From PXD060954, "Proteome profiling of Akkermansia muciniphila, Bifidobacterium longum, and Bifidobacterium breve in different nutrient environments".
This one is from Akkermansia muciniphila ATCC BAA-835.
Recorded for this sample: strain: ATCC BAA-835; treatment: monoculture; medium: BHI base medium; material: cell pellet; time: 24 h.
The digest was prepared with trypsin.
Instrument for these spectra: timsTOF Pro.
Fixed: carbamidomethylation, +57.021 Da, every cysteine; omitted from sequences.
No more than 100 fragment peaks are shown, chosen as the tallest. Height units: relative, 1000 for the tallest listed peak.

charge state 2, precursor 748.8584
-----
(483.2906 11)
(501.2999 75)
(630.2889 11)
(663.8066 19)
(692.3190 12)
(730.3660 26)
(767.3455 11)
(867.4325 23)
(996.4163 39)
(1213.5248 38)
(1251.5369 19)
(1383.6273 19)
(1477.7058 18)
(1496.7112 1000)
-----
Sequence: LGICGEHGGDPASVK, probability 99%
Modified residues: only the fixed ones | Molecular formula: C62H101N19O22S | Calculated monoisotopic mass: 1495.7089 Da | Intensity explained: 99% | Bonds covered: 7 of 14 | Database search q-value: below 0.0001 | Residues the ladder does not order: C4-E6, G8-D10, P11-S13, V14-K15
Marked peaks: {"501.2999": "y(5)", "730.3660": "y(8)", "867.4325": "y(9)", "1213.5248": "y(12)", "663.8066": "y(13)^2", "1383.6273": "y(14)", "692.3190": "y(14)^2", "630.2889": "b(6)", "767.3455": "b(7)", "996.4163": "b(10)", "1251.5369": "b(13)", "483.2906": "y(5)-18", "1496.7112": "precursor"}